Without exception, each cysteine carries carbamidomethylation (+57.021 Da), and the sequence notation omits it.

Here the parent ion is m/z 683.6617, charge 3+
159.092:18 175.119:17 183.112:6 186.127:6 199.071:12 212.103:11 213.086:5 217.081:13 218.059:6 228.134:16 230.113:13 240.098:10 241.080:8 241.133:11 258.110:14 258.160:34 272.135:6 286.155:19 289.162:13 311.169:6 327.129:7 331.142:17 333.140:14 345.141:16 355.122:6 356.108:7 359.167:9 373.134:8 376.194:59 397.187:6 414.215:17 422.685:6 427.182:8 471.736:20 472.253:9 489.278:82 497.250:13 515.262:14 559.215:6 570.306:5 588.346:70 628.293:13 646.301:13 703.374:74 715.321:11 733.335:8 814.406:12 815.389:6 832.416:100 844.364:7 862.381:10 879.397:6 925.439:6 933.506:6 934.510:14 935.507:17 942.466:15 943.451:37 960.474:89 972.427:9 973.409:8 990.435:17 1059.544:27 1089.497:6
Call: WVQTMSEQVQEDVLSNR
Reliability: very high
Elemental formula: C86H137N25O31S; Precursor mass error: -0.0 ppm; Matched intensity: 86%; Bond coverage: 15 of 16; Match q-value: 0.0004; Residues the ladder does not order: W1-V2
Interpreted peaks:
- imm(W), 159.092
- y1, 175.119
- int(SE-H2O), 199.071
- int(QT-H2O), 212.103
- int(SE), 217.081
- int(VQ), 228.134
- int(QT), 230.113
- int(EQ-H2O), 240.098
- int(EQ), 258.110
- a2, 258.160
- y2-NH3, 272.135
- b2, 286.155
- y2, 289.162
- int(SEQ-H2O), 327.129
- int(SEQ), 345.141
- int(QED-H2O), 355.122
- y3-NH3, 359.167
- int(QED), 373.134
- y3, 376.194
- b3-NH3, 397.187
- b3, 414.215
- y8-H2O 2+, 471.736
- y4-NH3, 472.253
- y4, 489.278
- b4-H2O, 497.250
- b4, 515.262
- y5, 588.346
- b5-H2O, 628.293
- b5, 646.301
- y6, 703.374
- b6-H2O, 715.321
- b6, 733.335
- y7-H2O, 814.406
- y7-NH3, 815.389
- y7, 832.416
- b7-H2O, 844.364
- b7, 862.381
- y8-H2O, 942.466
- y8-NH3, 943.451
- y8, 960.474
- b8-H2O, 972.427
- b8-NH3, 973.409
- b8, 990.435
- y9, 1059.544
- b9, 1089.497

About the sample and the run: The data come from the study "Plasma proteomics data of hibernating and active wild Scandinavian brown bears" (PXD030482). Sample from Ursus arctos arctos. EDTA plasma denatured with deoxycholate, reduced, alkylated, 50K MWCO filtration, permeate trypsin digested, StageTip desalted; nanoLC (C18, 60 min gradient) Q Exactive HF, data-dependent top-20 HCD, positive mode. Recorded for this sample: material: blood plasma (EDTA); extract: 50K MWCO filter permeate. Protease for the digest: trypsin. These are HCD spectra acquired on Q Exactive HF.